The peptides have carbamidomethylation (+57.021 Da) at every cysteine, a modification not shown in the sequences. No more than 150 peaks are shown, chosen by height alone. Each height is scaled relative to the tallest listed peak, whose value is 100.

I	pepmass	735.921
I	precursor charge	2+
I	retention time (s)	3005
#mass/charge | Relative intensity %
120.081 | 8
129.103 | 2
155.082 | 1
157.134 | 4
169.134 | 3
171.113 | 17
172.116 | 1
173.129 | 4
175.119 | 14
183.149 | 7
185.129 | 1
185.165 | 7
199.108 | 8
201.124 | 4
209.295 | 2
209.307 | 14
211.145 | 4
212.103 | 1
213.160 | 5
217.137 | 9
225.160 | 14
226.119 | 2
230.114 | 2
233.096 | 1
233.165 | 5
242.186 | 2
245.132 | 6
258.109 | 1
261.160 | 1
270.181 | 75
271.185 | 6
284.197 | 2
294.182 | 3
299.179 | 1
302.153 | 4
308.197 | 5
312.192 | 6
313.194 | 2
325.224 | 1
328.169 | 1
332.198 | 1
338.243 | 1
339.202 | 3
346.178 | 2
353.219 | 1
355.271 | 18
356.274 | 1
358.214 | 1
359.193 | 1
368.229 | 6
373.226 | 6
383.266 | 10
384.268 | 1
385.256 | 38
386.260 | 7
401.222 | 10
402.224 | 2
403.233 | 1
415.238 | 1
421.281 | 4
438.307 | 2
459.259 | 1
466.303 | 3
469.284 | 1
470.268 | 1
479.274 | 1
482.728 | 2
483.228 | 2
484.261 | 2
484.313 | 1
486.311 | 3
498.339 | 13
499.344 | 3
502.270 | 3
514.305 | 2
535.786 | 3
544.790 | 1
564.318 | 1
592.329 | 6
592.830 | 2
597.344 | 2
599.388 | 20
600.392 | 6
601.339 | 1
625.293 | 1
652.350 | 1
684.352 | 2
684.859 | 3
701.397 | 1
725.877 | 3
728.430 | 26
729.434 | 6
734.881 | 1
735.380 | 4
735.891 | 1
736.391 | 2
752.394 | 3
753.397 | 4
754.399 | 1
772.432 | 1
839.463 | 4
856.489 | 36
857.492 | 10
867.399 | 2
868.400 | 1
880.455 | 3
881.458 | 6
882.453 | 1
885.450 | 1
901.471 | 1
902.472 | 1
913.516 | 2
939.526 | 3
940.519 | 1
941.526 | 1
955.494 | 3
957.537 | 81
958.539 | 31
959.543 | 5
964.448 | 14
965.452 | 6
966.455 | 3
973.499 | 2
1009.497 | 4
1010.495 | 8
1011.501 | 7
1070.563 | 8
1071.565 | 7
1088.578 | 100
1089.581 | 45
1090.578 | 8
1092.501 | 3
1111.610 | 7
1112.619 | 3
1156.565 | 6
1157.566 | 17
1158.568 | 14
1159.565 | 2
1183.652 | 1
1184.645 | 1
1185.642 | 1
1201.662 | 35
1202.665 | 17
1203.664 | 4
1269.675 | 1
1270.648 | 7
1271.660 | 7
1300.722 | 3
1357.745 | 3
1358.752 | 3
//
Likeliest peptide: LGVIMTQETLPIR
Assignment confidence: firm
Modifications: none | Chemical formula: C65H115N17O19S | Explained intensity: 73% | Bonds covered: 11 of 12 | Protein: Acetazolamide conferring resistance protein zam (zam, Q46363) | Position in protein: 432-444 | Species: Synechocystis sp.
Fragment annotation: 1088.58: y9, 957.54: y8, 270.18: b3, 1089.58: y9 M+1, 385.26: y3, 856.49: y7, 1201.66: y10, 958.54: y8 M+1, 728.43: y6, 599.39: y5, 355.27: a4, 171.11: b2, 1202.67: y10 M+1, 175.12: y1, 498.34: y4, 383.27: b4, 857.49: y7 M+1, 401.22: int(GVIM), 217.14: int(IM-CO), 1090.58: y9 M+2, 1070.56: y9-H2O, 386.26: y3 M+1, 183.15: int(LP-CO), 185.17: int(VI-CO), 1071.57: y9-H2O M+1, 312.19: int(TLP), 729.43: y6 M+1, 245.13: int(IM), 271.19: b3 M+1, 368.23: y3-NH3, 592.33: y10-H2O++, 600.39: y5 M+1, 213.16: int(VI), 959.54: y8 M+2, 839.46: y7-NH3, 211.15: int(LP), 1203.66: y10 M+2, 535.79: y9-H2O++, 1300.72: y11, 499.34: y4 M+1, 486.31: a5, 939.53: y8-H2O, 1358.75: y12 M+1, 955.49: b9-H2O, 1357.75: y12, 294.18: int(TLP-H2O), 230.11: int(TQ), 346.18: int(IMT), 242.19: a3, 592.83: y10-H2O++ M+1, 514.31: b5, 313.19: int(TLP) M+1, 597.34: b6-H2O, 973.50: b9, 402.22: int(GVIM) M+1, 258.11: int(QE), 384.27: b4 M+1, 172.12: b2 M+1, 212.10: int(TQ-H2O), 479.27: y8++, 328.17: int(IMT-H2O), 601.34: y10++, 356.27: a4 M+1, 233.10: int(MT), 470.27: y8-H2O++, 544.79: y9++

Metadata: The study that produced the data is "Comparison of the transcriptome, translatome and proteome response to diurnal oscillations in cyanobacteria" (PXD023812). In terms of species, the sample is from Synechocystis sp. PCC 6803 substr. GT-I. The sample: strain: PCC 6803 substrain GT-I; material: cells; medium: BG-11; setting: turbidostat photobioreactor, artificial day-night light regime, 7% CO2. The proteins were cleaved with trypsin. Which instrument and fragmentation? Q Exactive HF and HCD.